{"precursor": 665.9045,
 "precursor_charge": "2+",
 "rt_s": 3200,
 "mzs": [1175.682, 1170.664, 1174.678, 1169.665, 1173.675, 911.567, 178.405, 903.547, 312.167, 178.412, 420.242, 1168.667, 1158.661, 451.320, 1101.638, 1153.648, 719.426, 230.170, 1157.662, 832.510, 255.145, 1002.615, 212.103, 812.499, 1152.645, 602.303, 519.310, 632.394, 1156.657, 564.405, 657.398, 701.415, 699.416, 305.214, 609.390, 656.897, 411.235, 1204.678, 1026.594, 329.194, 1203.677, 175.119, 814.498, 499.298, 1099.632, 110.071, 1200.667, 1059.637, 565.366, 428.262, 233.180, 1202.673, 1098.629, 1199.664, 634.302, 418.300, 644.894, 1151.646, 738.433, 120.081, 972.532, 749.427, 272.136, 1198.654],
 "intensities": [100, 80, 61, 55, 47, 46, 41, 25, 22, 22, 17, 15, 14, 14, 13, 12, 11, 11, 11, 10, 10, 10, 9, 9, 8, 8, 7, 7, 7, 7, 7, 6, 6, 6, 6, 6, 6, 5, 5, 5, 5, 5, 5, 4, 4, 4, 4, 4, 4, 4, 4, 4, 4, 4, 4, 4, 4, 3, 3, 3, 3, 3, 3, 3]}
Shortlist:
#1 [+304.2071]-DVLSLAVGPR (99%)
Modifications: a TMTpro tag on the N-terminus; Molecular formula: C53[13C]7H104N14[15N]2O17; Matched intensity: 28%; Bond coverage: 9 of 9; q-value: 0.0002; Species: Homo sapiens; Precursor neutral mass: 1329.794 Da; Residues the ladder does not order: none
Assigned peaks: 175.119: y1, 255.145: y2-NH3, 305.214: tag ion, 312.167: y3-NH3, 329.194: y3, 411.235: y4-NH3, 420.242: b1, 428.262: y4, 499.298: y5, 519.310: b2, 632.394: b3, 656.897: prec-H2O^2, 657.398: prec-NH3^2, 699.416: y7, 701.415: b4-H2O, 719.426: b4, 812.499: y8, 814.498: b5-H2O, 832.510: b5, 903.547: b6, 911.567: y9, 1002.615: b7, 1059.637: b8

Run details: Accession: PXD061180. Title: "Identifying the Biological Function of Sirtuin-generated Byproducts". Sample organism: Homo sapiens. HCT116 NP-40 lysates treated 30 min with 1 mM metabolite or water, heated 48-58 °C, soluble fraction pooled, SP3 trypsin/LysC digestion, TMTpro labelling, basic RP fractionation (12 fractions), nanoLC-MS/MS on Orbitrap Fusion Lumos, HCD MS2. Sample conditions: strain: HCT116; material: cell lysate; extract: soluble fraction after 48-58 °C heat gradient; multiplexed treatments: water control, O-acetyl-ADP-ribose, ADP-ribose, nicotinamide, NAD, AMP (1 mM each). Digest: trypsin. The peptide ions were fragmented by HCD; the mass spectrometer was Orbitrap Fusion Lumos.